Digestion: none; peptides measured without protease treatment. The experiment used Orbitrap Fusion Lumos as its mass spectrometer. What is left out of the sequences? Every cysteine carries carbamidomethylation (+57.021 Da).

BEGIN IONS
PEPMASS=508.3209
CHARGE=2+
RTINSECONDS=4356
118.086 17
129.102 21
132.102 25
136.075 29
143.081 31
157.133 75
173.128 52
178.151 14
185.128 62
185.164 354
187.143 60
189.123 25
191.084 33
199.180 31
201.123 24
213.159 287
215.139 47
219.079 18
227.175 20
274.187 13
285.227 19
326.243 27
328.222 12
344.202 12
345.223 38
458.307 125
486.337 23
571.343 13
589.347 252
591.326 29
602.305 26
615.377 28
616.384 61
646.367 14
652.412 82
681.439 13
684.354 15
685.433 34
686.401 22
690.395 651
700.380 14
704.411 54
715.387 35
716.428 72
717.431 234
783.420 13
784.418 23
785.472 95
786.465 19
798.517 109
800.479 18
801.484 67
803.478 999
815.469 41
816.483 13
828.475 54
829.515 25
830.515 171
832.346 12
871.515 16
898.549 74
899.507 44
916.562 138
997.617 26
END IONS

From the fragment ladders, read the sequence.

From precursor m/z 508.3209 and charge 2+, the neutral mass comes to 1014.627 Da.

We read the y series from the C-terminus, starting from water plus a proton (19.018):
y1 118.086: +99.068 = V
y2 274.187: +156.101 = R
y3 345.223: +71.036 = A
y4 458.307: +113.084 = L/I
y5 589.347: +131.040 = M
y6 690.395: +101.048 = T
y7 803.478: +113.083 = L/I
y8 916.562: +113.084 = L/I
Gap between the last y ion and the whole peptide (MH+): 99.07 = V

Reading from the N-terminal end, the b series starts at a proton (1.007):
b2 213.159: +212.152 = tentatively L/I + V, order unknown
b3 326.243: +113.084 = L/I
b 898.549: +572.306 = an unread stretch
Gap between the last b ion and the whole peptide (MH+, less water): 99.07 = V

The assignment is VLLTMIARV, and calculation gives its mass as 1014.626 Da. Telling L from I takes more than these masses.

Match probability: 99%
Fragment ions: y7 = 803.48, y6 = 690.40, a2 = 185.16, b2 = 213.16, y5 = 589.35, y8 = 916.56, y4 = 458.31, y7-H2O = 785.47, internal-IA-CO = 157.13, b8 = 898.55, internal-IA = 185.13, internal-LT-CO = 187.14, internal-LT = 215.14, y3 = 345.22, internal-LL-CO = 199.18, b3 = 326.24, internal-LL = 227.18, y1 = 118.09, y2 = 274.19, internal-LLT = 328.22